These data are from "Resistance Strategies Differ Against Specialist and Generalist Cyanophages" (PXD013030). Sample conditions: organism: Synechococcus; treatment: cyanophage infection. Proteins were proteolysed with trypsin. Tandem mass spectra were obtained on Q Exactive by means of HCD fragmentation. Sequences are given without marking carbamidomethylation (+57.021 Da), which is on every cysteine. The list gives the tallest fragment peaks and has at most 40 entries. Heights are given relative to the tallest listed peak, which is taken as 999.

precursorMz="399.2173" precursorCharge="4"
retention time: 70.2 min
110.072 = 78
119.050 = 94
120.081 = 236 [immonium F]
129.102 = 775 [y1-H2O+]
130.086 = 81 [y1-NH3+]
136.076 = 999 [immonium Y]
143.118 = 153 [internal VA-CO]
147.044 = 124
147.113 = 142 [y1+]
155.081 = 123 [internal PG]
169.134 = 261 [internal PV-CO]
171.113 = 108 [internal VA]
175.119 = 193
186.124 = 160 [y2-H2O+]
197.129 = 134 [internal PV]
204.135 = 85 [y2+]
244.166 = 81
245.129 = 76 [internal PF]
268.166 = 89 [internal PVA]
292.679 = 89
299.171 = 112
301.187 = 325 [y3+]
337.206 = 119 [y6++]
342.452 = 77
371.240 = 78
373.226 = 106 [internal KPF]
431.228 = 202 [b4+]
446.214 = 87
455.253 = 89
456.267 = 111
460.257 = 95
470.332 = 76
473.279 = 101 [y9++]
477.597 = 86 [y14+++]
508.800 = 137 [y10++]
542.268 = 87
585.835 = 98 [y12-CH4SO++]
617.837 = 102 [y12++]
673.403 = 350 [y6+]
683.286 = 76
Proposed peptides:
- YPVAM[+15.9949]ASGKPFKPGK, 99%
Modifications: oxidation on M5
Formula: C74H116N18O19S
Monoisotopic mass: 1592.8385 Da
Matched intensity: 77%
Bond coverage: 9 of 14
Precursor neutral mass: 1592.840 Da